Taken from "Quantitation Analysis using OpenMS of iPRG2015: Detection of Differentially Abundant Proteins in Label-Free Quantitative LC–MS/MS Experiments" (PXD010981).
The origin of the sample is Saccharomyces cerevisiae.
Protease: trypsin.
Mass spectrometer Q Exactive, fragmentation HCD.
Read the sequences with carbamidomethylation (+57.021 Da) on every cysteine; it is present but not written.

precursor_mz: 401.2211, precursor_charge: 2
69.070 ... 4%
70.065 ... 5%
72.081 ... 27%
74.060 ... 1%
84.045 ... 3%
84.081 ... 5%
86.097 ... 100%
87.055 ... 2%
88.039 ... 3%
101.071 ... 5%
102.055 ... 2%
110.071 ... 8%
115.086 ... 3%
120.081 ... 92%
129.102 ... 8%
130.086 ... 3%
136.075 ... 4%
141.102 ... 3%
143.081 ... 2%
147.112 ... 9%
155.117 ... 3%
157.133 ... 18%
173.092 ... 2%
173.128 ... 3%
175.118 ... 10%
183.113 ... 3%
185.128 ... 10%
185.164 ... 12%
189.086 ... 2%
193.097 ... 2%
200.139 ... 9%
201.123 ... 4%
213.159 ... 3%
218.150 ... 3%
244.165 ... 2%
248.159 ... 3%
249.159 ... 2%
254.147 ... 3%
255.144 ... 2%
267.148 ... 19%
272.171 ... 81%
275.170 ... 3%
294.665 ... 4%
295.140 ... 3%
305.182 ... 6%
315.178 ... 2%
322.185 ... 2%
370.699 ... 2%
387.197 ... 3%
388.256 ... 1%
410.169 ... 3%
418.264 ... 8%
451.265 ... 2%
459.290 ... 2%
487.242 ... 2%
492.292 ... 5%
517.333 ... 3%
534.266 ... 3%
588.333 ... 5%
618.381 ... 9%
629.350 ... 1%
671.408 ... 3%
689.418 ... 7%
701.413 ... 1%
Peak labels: 74.060: a1, 86.097: immonium L/I, 110.071: immonium H, 120.081: immonium F, 173.092: b2, 175.118: y1, 315.178: y5^2, 322.185: y2, 629.350: y5
Peptide: TAIHGFR (0.65) or another sequence or form (0.35)
Measured neutral mass: 800.428 Da